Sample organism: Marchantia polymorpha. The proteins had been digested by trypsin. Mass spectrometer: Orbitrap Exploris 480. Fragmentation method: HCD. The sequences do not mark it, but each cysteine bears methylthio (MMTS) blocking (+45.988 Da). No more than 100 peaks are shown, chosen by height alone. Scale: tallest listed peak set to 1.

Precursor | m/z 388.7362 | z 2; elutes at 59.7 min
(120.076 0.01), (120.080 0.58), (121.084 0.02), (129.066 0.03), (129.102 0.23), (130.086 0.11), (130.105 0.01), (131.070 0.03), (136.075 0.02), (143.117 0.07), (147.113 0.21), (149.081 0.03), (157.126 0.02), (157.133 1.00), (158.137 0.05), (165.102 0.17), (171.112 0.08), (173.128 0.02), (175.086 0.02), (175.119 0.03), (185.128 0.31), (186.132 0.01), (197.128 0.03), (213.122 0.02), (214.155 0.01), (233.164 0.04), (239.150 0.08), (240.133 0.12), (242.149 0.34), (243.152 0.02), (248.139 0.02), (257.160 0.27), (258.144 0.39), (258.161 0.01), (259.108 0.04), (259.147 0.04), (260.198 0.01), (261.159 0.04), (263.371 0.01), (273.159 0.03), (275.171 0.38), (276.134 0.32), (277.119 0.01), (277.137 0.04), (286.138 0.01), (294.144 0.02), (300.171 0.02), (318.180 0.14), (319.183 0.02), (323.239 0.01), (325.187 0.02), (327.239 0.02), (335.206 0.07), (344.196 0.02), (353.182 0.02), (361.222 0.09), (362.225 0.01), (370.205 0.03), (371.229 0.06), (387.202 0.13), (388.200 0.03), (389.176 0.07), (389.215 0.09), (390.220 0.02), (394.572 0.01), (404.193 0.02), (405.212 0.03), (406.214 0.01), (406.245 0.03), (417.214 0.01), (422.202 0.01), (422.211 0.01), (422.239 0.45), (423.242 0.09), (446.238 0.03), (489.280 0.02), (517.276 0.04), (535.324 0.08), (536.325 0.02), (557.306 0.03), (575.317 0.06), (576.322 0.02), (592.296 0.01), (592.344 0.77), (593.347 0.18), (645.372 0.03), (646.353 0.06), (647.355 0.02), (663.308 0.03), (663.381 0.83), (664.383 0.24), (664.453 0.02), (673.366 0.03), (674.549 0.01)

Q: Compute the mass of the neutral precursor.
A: 775.458 Da, obtained as 2 × (m/z − 1.00728).

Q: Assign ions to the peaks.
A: {"147.113": "y(1) +K", "275.171": "y(2) +Q", "422.239": "y(3) +F", "535.324": "y(4) +L", "592.344": "y(5) +G", "663.381": "y(6) +A", "185.128": "b(2) +LA", "242.149": "b(3) +G", "129.102": "y(1)-H2O", "130.086": "y(1)-NH3", "257.160": "y(2)-H2O", "258.144": "y(2)-NH3", "405.212": "y(3)-NH3", "575.317": "y(5)-NH3", "646.353": "y(6)-NH3", "157.133": "a(2)", "214.155": "a(3)", "129.066": "internal AG", "143.117": "internal GL-CO", "171.112": "internal GL", "233.164": "internal LF-CO", "248.139": "internal FQ-CO", "261.159": "internal LF", "276.134": "internal FQ", "318.180": "internal GLF", "389.215": "internal LFQ", "446.238": "internal GLFQ", "120.080": "immonium F", "121.084": "immonium F M+1", "130.105": "y(1)-H2O M+1", "158.137": "a(2) M+1", "186.132": "b(2) M+1", "243.152": "b(3) M+1", "258.161": "y(2)-H2O M+1", "259.147": "y(2)-NH3 M+1", "277.137": "internal FQ M+1", "319.183": "internal GLF M+1", "390.220": "internal LFQ M+1", "406.214": "y(3)-NH3 M+1", "423.242": "y(3) M+1", "536.325": "y(4) M+1", "576.322": "y(5)-NH3 M+1", "593.347": "y(5) M+1", "647.355": "y(6)-NH3 M+1", "664.383": "y(6) M+1"}

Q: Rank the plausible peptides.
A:
1. LAGLFQK, probability 99%

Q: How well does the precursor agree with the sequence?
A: The m/z should be 388.7369 in theory, so the error is -1.8 ppm.

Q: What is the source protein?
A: phosphoenolpyruvate carboxykinase (ATP) (AXG93_2351s1120, A0A176W4S7), residues 870 to 876; the same sequence is also encoded elsewhere (other genes: 3).

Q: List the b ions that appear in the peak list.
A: b2 and b3.

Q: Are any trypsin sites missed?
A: No.